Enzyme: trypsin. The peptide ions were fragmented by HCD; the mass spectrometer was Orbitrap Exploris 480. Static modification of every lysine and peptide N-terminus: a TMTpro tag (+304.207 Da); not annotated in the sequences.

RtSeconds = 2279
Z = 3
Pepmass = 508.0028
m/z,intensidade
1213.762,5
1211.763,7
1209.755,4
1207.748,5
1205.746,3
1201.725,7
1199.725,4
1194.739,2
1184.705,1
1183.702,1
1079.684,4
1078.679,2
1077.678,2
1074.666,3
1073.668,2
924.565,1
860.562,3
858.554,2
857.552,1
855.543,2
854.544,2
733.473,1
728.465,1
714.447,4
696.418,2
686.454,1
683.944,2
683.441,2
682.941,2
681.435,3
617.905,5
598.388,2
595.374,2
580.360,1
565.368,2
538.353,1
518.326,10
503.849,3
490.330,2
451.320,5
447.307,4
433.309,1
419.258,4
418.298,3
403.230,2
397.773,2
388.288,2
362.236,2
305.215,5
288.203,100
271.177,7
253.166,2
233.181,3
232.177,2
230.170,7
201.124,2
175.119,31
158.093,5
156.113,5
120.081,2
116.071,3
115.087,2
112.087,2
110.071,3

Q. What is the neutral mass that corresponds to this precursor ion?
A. Subtract 1.00728 from the m/z and multiply the result by 3: 1520.987 Da.

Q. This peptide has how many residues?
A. A total of 8 residues.

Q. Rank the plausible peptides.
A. GKVLIDIR (99%)

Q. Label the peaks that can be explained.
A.
y_2: 288.20
y_1: 175.12
y_2-NH3: 271.18
b_6²⁺: 617.91
y_1-NH3: 158.09
whole tag: 305.22
b_3²⁺: 447.31
b_4²⁺: 503.85
b_2²⁺: 397.77
imm. R-NH3: 112.09
y_3: 403.23
b_1: 362.24
y_6: 728.47

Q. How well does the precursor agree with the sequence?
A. Theoretical m/z 508.0039; mass error -2.2 ppm.

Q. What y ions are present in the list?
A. y1, y2, y3 and y6.

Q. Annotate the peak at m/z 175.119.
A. The peak at m/z 175.119 belongs to y_1, i.e. the last residue (R), charge 1+.